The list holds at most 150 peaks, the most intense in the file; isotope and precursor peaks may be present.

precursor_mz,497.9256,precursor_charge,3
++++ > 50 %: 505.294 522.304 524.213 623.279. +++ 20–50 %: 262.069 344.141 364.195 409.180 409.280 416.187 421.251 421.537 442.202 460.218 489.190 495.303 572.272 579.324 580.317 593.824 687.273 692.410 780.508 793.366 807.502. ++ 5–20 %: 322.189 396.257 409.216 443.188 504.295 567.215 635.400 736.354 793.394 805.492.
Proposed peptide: IHASILGLYDSM[Oxidation]R, 99%
Intensity explained: 47%
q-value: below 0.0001
Precursor neutral mass: 1490.755 Da
Order not shown by the fragments: I1-A3, S11-R13
Matched peaks:
524.213 y4
623.279 y5-CH4SO
522.304 b5
692.410 b7
687.273 y5
460.218 y4-CH4SO
344.141 y5^2
409.180 y3
805.492 b8
635.400 b6
322.189 b3
409.216 b4
504.295 b5-H2O

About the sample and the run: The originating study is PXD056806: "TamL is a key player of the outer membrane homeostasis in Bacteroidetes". Sample: Flavobacterium johnsoniae. The sample: medium: CYE medium. The sample was digested using trypsin. The peptides were measured on timsTOF Pro.